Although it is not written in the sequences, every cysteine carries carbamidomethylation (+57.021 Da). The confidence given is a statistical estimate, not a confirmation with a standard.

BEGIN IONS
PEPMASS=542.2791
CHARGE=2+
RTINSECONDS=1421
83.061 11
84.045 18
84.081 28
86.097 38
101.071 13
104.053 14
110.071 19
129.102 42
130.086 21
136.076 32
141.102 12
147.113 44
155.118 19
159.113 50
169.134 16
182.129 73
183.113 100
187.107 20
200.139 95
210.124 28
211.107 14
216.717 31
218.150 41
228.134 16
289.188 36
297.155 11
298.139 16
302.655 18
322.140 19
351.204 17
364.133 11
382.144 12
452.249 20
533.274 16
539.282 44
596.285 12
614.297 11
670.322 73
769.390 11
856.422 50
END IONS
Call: QVSVMSYAAK
Estimated probability: 99%
Modified residues: none
Elemental formula: C47H78N12O15S
Calculated monoisotopic mass: 1082.5430 Da
Precursor mass error: +0.6 ppm
Intensity explained: 69%
Backbone bonds with an ion: 8 of 9
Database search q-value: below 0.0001
Protein match: Delta-aminolevulinic acid dehydratase (EmuJ_000471300, A0A068XYG4)
Location: 221-230
Species: Echinococcus multilocularis
Residues the ladder does not order: Q1-V2
Fragment matches: 147.113 -> y1, 218.150 -> y2, 289.188 -> y3, 452.249 -> y4, 539.282 -> y5, 670.322 -> y6, 769.390 -> y7, 856.422 -> y8, 228.134 -> b2, 129.102 -> y1-H2O, 130.086 -> y1-NH3, 210.124 -> b2-H2O, 211.107 -> b2-NH3, 297.155 -> b3-H2O, 298.139 -> b3-NH3, 614.297 -> b6-H2O, 101.071 -> a1, 200.139 -> a2, 533.274 -> p-H2O++, 159.113 -> VS-CO internal, 187.107 -> VS internal, 322.140 -> SYA internal, 364.133 -> MSY-H2O internal, 382.144 -> MSY internal, 84.045 -> Q-NH3 immonium, 84.081 -> K-NH3 immonium, 104.053 -> M immonium, 136.076 -> Y immonium

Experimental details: Species: Echinococcus multilocularis. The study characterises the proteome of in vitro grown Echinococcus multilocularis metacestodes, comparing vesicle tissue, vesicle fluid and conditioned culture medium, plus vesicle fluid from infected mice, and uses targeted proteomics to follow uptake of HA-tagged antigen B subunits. Sample details: material: metacestode vesicle tissue; method: nanoLC C18, Q Exactive, data-dependent label-free. Enzyme used for proteolysis: trypsin. The spectra were recorded with HCD fragmentation.